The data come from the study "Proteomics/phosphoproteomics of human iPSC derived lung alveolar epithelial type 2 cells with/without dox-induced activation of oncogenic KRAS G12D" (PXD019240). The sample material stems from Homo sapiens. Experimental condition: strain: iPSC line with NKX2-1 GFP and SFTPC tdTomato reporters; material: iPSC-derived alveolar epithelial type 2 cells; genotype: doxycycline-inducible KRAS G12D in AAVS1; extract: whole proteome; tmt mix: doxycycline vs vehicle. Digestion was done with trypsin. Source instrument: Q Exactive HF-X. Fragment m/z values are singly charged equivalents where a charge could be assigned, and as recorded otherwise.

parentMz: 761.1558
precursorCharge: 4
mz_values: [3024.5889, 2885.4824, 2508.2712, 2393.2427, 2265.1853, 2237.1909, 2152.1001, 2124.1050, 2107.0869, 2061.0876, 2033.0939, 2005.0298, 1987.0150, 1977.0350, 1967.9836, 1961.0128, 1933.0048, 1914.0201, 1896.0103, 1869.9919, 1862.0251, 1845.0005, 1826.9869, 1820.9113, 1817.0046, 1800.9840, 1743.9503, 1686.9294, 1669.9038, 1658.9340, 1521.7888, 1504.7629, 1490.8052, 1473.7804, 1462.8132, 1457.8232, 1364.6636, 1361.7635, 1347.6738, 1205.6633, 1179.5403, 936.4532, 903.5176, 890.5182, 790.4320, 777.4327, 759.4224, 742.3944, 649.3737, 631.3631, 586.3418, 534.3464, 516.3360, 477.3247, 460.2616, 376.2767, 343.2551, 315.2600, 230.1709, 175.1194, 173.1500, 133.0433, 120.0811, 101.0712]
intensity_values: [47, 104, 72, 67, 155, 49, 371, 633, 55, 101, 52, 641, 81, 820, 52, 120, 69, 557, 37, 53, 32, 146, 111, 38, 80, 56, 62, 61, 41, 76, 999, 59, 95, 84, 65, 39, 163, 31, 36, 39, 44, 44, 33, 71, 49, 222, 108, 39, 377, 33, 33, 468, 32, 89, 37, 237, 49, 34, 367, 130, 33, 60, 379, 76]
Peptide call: (+229.16)-TEMK(+229.16)QEREPVGTC(+57.02)FLQDGTK(+229.16) [high]
PTMs: a TMT 6/10/11-plex tag on the N-terminus, a TMT 6/10/11-plex tag on K4, carbamidomethylation on C13 and a TMT 6/10/11-plex tag on K20 | Formula: C122[13C]12H220N31[15N]3O41S2 | Mass error: +0.4 ppm | Matched intensity: 67% | Bond coverage: 14 of 19 | Source protein: Integrin alpha-V (ITGAV, P06756) | Protein positions: 146-165 | Neutral mass: 3040.594 Da | Residues whose order the peaks leave open: T1-E2, M3-E6, P9-V10
Assignments: 101.0712: immonium Q; 120.0811: immonium F; 133.0433: immonium C(cam); 230.1709: whole tag; 376.2767: y1; 460.2616: b2; 477.3247: y2; 516.3360: y3-H2O; 534.3464: y3; 631.3631: y4-H2O; 649.3737: y4; 759.4224: y5-H2O; 777.4327: y5; 890.5182: y6; 1205.6633: b6; 1361.7635: b7; 1462.8132: a8; 1473.7804: b8-NH3; 1490.8052: b8; 1658.9340: a10; 1669.9038: b10-NH3; 1686.9294: b10; 1743.9503: b11; 1817.0046: a12; 1826.9869: b12-H2O; 1845.0005: b12; 1977.0350: a13; 1987.0150: b13-H2O; 2005.0298: b13; 2124.1050: a14; 2152.1001: b14; 2237.1909: a15; 2265.1853: b15; 2393.2427: b16; 2508.2712: b17